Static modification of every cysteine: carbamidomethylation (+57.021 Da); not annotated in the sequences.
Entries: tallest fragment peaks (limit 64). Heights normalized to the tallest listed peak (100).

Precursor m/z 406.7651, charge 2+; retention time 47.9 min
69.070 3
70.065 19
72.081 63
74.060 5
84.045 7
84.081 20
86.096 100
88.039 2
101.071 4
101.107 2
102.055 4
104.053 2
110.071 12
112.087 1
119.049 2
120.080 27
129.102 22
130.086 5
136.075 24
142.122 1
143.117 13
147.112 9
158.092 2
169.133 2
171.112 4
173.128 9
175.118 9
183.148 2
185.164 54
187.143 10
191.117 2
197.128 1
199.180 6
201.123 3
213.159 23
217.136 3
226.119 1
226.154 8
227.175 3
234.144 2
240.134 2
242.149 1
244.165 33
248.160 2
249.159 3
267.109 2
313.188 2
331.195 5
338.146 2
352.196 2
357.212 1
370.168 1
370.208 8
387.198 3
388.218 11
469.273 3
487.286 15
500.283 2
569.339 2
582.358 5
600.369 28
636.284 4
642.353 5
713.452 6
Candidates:
  VLLVGSPK: confident, 99%
Modified residues: none
Formula: C38H69N9O10
Mass error: -1.3 ppm
Cleavages seen: 7 of 7
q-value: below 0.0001
Protein: Integrin alpha-2 domain-containing protein (MEDL_40391, A0A8S3T9D7)
Protein positions: 60-67
Taxon: Mytilus edulis
Precursor neutral mass: 811.516 Da
Peak identities:
69.070 3 n/a
70.065 19 P immonium
72.081 63 V immonium
74.060 5 n/a
84.045 7 n/a
84.081 20 K-NH3 immonium
86.096 100 L/I immonium
88.039 2 n/a
101.071 4 n/a
101.107 2 K immonium
102.055 4 n/a
104.053 2 n/a
110.071 12 n/a
112.087 1 n/a
119.049 2 n/a
120.080 27 n/a
129.102 22 y1-H2O
130.086 5 y1-NH3
136.075 24 n/a
142.122 1 n/a
143.117 13 n/a
147.112 9 y1
158.092 2 n/a
169.133 2 n/a
171.112 4 n/a
173.128 9 n/a
175.118 9 n/a
183.148 2 n/a
185.164 54 a2
187.143 10 n/a
191.117 2 n/a
197.128 1 n/a
199.180 6 int LL-CO
201.123 3 n/a
213.159 23 b2
217.136 3 n/a
226.119 1 n/a
226.154 8 y2-H2O
227.175 3 int LL
234.144 2 n/a
240.134 2 n/a
242.149 1 n/a
244.165 33 y2
248.160 2 n/a
249.159 3 n/a
267.109 2 n/a
313.188 2 y3-H2O
331.195 5 y3
338.146 2 n/a
352.196 2 n/a
357.212 1 int LVGS
370.168 1 n/a
370.208 8 y4-H2O
387.198 3 n/a
388.218 11 y4
469.273 3 y5-H2O
487.286 15 y5
500.283 2 n/a
569.339 2 n/a
582.358 5 y6-H2O
600.369 28 y6
636.284 4 n/a
642.353 5 n/a
713.452 6 y7

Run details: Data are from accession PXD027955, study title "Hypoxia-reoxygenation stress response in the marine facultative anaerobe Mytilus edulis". The sample under study is from Mytilus edulis. Sample details: material: digestive gland mitochondria; extract: phosphoprotein enrichment; treatment: normoxic control. Enzyme: trypsin. Measurements were performed with Q Exactive as the instrument.